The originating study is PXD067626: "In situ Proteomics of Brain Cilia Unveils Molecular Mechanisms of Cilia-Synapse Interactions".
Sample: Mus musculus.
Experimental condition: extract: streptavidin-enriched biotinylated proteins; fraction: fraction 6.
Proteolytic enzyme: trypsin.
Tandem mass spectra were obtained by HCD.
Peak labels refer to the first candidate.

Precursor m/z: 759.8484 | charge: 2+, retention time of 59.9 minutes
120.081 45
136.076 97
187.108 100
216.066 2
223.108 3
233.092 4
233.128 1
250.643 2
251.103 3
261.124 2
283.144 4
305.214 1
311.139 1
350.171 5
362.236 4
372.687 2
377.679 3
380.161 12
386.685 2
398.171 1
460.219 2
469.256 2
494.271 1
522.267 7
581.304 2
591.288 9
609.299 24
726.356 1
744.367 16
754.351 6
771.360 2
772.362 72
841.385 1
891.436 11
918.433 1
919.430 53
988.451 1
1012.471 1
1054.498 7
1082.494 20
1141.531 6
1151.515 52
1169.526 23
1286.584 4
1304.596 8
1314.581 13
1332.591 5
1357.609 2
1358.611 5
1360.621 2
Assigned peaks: imm(F) at 120.081, imm(Y) at 136.076, y2 at 187.108, int SY-CO at 223.108, int SY-H2O at 233.092, int YP-CO at 233.128, int SY at 251.103, int YP at 261.124, int YF-CO at 283.144, whole tag at 305.214, int YF at 311.139, y3 at 350.171, b1 at 362.236, int SYF-H2O at 380.161, int SYF at 398.171, a2 at 494.271, b2 at 522.267, a3 at 581.304, b3-H2O at 591.288, b3 at 609.299, a4 at 744.367, b4-H2O at 754.351, b4 at 772.362, a5 at 891.436, b5 at 919.430, a6 at 1054.498, b6 at 1082.494, a7 at 1141.531, b7-H2O at 1151.515, b7 at 1169.526, a8 at 1304.596, b8-H2O at 1314.581, b8 at 1332.591
Top hit: [TMTpro]-GC[Carbamidomethyl]SYFYSYPA
Assignment confidence: 99%
Elemental formula: C65[13C]7H96N12[15N]2O20S
Calculated monoisotopic mass: 1517.6822 Da
Share of listed intensity explained: 95%
Cleavages seen: 8 of 9
Source protein: Protein phosphatase 3 catalytic subunit alpha (Ppp3ca, P63328)
Precursor neutral mass: 1517.682 Da
Specificity: one end was not made by the enzyme
Order not fixed by the main ion series: P9-A10